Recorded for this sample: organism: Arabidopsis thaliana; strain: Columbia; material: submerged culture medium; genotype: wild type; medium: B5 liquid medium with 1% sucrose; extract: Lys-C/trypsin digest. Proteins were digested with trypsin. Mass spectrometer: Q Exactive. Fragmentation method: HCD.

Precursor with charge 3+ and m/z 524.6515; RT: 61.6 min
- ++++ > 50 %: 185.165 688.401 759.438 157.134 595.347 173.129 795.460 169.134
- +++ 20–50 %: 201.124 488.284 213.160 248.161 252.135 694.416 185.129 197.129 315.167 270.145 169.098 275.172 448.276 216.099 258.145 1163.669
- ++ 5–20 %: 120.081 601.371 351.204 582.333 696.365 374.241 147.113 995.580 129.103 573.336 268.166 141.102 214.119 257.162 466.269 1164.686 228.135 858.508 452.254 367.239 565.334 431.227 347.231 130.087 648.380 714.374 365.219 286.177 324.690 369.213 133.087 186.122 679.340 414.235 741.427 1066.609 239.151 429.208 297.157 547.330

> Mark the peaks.
120.081  imm. F
129.103  y1-H2O+
130.087  y1-NH3+
147.113  y1+
185.165  a2+
213.160  b2+
248.161  y2+
252.135  internal-PAT-H2O
268.166  internal-VPA
270.145  internal-PAT
347.231  y3+
365.219  internal-PVPA
369.213  internal-VPAT
448.276  y4+
466.269  internal-PVPAT
565.334  internal-PVPATV
573.336  y11-H2O++
582.333  y11++
595.347  y5+
694.416  y6+
795.460  y7+
995.580  y9+
1066.609  y10+
1163.669  y11+

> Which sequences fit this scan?
* LVPVPATVTVFTVTK 0.99
Likely interfering peptide: ALTVNTNVASLNVQK (3+), giving b2+ 185.129, y2+ 275.172, b3+ 286.177, y3+ 374.241, y4+ 488.284, y5+ 601.371, y6+ 688.401, y7+ 759.438, y8+ 858.508